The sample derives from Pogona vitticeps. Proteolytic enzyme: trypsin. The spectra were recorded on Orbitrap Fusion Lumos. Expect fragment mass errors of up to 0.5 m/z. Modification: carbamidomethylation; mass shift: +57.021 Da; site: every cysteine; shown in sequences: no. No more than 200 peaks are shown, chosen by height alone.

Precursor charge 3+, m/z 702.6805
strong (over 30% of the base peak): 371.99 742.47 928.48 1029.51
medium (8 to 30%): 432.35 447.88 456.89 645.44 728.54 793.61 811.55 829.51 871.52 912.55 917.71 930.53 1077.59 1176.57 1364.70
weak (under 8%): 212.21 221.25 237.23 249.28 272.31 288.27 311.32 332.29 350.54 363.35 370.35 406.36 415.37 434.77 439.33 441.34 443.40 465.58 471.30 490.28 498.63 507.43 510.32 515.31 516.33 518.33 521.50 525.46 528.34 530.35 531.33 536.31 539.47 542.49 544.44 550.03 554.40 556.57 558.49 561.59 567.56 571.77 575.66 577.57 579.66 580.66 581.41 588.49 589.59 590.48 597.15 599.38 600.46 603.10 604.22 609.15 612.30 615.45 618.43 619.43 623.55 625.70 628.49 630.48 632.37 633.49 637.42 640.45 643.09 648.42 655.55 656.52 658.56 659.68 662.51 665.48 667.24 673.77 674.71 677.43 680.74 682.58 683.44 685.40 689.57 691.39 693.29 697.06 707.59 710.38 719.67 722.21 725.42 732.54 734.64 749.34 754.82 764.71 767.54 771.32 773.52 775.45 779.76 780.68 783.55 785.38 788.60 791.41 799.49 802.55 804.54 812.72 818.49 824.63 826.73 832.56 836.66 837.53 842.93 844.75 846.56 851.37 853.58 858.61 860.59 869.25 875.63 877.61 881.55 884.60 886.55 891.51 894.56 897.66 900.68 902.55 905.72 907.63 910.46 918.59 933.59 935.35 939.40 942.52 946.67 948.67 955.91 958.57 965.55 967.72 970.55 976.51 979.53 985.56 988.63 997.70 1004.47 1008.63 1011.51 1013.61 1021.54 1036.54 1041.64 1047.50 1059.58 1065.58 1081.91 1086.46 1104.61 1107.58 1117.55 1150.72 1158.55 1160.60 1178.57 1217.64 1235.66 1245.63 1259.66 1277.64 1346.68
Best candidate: GPSKASSITTFTGEPNVCPR
How sure: 99%
Modified residues: only the fixed ones | Explained intensity: 43% | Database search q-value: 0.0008 | Neutral mass: 2105.020 Da | Residues whose order the peaks leave open: G1-K4, P19-R20
What each peak is: y2 272.31; b4 370.35; y6(2+) 371.99; y3 432.35; b5 441.34; b10-H2O(2+) 456.89; b6 528.34; y4 531.33; b7 615.45; y5 645.44; b8 728.54; y6 742.47; b9-H2O 811.55; b9-H2O+i 812.72; b9 829.51; y7 871.52; b10-H2O 912.55; b18(2+) 917.71; y8 928.48; b10 930.53; y9 1029.51; b11 1077.59; y10 1176.57; b13 1235.66; y11 1277.64; b14 1364.70